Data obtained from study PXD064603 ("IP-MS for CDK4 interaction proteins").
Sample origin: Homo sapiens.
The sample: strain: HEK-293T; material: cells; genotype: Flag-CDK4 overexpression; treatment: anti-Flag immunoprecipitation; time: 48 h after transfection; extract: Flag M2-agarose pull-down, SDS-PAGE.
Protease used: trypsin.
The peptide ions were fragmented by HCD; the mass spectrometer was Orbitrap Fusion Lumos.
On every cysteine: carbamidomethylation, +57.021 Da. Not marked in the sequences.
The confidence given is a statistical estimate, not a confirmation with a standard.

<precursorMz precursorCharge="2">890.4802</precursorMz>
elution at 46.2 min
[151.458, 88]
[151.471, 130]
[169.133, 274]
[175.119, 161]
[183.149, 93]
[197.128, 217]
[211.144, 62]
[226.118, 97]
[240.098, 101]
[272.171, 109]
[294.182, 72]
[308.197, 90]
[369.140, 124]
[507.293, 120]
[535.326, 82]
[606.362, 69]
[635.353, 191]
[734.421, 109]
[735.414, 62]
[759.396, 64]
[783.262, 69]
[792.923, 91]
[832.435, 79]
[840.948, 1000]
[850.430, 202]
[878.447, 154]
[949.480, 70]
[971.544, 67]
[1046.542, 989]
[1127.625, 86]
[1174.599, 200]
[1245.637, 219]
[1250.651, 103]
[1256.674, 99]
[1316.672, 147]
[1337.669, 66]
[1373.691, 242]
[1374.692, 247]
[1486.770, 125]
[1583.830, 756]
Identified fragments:
y1: 175.119
y7: 878.447
y8: 949.480
y9: 1046.542
y10: 1174.599
y11: 1245.637
y12: 1316.672
y13: 1373.691
y14: 1486.770
y15: 1583.830
y16^2: 840.948
b2: 197.128
b3: 294.182
b6: 535.326
b7: 606.362
b8: 734.421
b13: 1256.674
y16-17^2: 832.435
a2: 169.133
internal PL-28: 183.149
internal PL: 211.144
internal QP: 226.118
internal PPL: 308.197
internal PPLGAA: 507.293
y13 isotope: 1374.692
Leading candidate: VPPLGAAQPAPAWTTFR
ID confidence: 0.99
Precursor mass error: -0.5 ppm; Bonds covered: 12 of 16; Source protein: Solute carrier family 53 member 1 (XPR1, Q9UBH6); Position in protein: 220-236; Protein's organism: Homo sapiens; Precursor neutral mass: 1778.946 Da; Order taken from the database: P11-W13, T14-F16